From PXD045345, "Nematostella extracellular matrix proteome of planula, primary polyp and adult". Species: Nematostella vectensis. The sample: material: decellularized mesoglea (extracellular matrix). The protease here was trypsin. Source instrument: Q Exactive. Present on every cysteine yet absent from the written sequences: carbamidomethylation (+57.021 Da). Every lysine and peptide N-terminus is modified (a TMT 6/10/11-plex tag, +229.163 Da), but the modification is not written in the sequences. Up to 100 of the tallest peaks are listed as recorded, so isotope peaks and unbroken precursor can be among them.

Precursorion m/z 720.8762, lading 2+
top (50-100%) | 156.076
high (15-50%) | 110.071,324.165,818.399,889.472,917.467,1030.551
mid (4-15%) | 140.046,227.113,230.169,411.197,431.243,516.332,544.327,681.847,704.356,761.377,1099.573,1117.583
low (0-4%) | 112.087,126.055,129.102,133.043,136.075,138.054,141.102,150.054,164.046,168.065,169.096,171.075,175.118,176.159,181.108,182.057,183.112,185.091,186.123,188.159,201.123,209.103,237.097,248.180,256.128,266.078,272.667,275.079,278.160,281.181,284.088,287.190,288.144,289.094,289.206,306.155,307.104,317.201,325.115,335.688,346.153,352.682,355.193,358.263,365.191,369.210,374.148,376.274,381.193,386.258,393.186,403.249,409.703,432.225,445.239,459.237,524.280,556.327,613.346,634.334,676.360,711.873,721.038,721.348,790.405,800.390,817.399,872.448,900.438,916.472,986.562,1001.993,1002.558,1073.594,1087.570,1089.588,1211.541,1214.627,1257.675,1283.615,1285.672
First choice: SNICGGVISPAH
How sure: high
Not ruled out: nothing close
Formula: C58[13C]4H102N17[15N]O19S
Error: -1.1 ppm
Matched intensity: 84%
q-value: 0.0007
Protein's organism: Nematostella vectensis
Precursor neutral mass: 1439.738 Da
Peak assignments: 110.071 imm H, 133.043 imm C(cam), 141.102 internal-PA-CO, 156.076 y1, 169.096 internal-PA, 183.112 internal-IS-H2O, 185.091 internal-SP, 201.123 internal-IS, 209.103 y2-H2O, 227.113 y2, 230.169 cleaved tag, 256.128 internal-SPA, 275.079 internal-CGG, 289.206 a1, 306.155 y3-H2O, 317.201 b1, 324.165 y3, 369.210 internal-ISPA, 374.148 internal-CGGV, 393.186 y4-H2O, 403.249 a2, 411.197 y4, 431.243 b2, 516.332 a3, 524.280 y5, 544.327 b3, 676.360 a4, 704.356 b4, 711.873 p-H2O++, 761.377 b5, 790.405 a6, 800.390 b6-H2O, 818.399 b6, 889.472 a7, 900.438 b7-NH3, 917.467 b7, 1002.558 a8, 1030.551 b8, 1089.588 a9, 1099.573 b9-H2O, 1117.583 b9, 1214.627 b10, 1257.675 a11, 1285.672 b11